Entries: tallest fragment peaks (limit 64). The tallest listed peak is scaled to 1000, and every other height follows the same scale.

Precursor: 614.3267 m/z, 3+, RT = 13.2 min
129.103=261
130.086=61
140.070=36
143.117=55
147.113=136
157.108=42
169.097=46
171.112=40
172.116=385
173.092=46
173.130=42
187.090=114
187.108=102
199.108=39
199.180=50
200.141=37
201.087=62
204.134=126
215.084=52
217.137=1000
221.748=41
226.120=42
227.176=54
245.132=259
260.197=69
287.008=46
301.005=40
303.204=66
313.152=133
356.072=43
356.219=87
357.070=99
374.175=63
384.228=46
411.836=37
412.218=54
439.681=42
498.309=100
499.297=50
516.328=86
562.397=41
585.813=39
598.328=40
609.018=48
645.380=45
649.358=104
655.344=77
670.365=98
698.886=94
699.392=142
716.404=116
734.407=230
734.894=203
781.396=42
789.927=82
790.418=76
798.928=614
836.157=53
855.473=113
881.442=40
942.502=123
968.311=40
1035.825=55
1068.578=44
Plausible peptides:
#1 MIEAVARQPEAEGRVGK (confidence 90%)
Mods: none; Calculated mass: 1839.9625 Da; Share of listed intensity explained: 62%; Backbone bonds with an ion: 12 of 16; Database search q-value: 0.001; Protein's organism: Nitrospira moscoviensis; Observed mass: 1839.958 Da; Order not fixed by the main ion series: A6-Q8, P9-E10, G13-R14
Assigned peaks:
129.103=261 [y1-H2O]
130.086=61 [y1-NH3]
140.070=36 [none]
143.117=55 [internal AV-CO]
147.113=136 [y1]
157.108=42 [none]
169.097=46 [none]
171.112=40 [internal AV]
172.116=385 [none]
173.092=46 [internal EA-CO]
173.130=42 [none]
187.090=114 [none]
187.108=102 [y2-NH3]
199.108=39 [none]
199.180=50 [none]
200.141=37 [none]
201.087=62 [internal EA]
204.134=126 [y2]
215.084=52 [none]
217.137=1000 [a2]
221.748=41 [none]
226.120=42 [internal QP]
227.176=54 [none]
245.132=259 [b2]
260.197=69 [none]
287.008=46 [none]
301.005=40 [none]
303.204=66 [y3]
313.152=133 [none]
356.072=43 [none]
356.219=87 [none]
357.070=99 [none]
374.175=63 [b3]
384.228=46 [none]
411.836=37 [none]
412.218=54 [none]
439.681=42 [none]
498.309=100 [none]
499.297=50 [y5-NH3]
516.328=86 [y5]
562.397=41 [none]
585.813=39 [none]
598.328=40 [none]
609.018=48 [none]
645.380=45 [y6]
649.358=104 [y12²⁺]
655.344=77 [none]
670.365=98 [none]
698.886=94 [y13²⁺]
699.392=142 [y7-NH3]
716.404=116 [y7]
734.407=230 [y14²⁺]
734.894=203 [none]
781.396=42 [none]
789.927=82 [y15-H2O²⁺]
790.418=76 [y15-NH3²⁺]
798.928=614 [y15²⁺]
836.157=53 [none]
855.473=113 [y16²⁺]
881.442=40 [none]
942.502=123 [y9]
968.311=40 [none]
1035.825=55 [none]
1068.578=44 [none]

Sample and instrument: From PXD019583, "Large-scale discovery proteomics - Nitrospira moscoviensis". The sample derives from Nitrospira moscoviensis. Digestion: trypsin. Instrument = Q Exactive.